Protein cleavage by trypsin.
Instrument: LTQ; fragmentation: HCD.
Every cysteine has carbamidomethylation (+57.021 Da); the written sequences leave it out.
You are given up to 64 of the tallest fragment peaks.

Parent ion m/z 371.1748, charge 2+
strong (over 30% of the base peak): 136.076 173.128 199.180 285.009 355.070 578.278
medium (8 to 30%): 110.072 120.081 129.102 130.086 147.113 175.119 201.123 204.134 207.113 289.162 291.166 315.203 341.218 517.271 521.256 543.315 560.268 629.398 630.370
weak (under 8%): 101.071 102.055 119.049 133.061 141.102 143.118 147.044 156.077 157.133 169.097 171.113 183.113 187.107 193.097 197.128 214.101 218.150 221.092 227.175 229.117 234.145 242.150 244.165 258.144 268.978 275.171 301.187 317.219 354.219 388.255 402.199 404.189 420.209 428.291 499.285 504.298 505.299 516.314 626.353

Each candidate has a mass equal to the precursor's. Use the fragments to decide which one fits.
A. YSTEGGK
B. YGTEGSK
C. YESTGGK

B, peptide YGTEGSK.

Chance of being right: 0.99
Assignments:
mz,ion
136.076,immonium Y
578.278,y6+
129.102,y1-H2O+
147.113,y1+
130.086,y1-NH3+
291.166,y3+
560.268,y6-H2O+
521.256,y5+
221.092,b2+
193.097,a2+
102.055,immonium E
420.209,y4+
234.145,y2+
402.199,y4-H2O+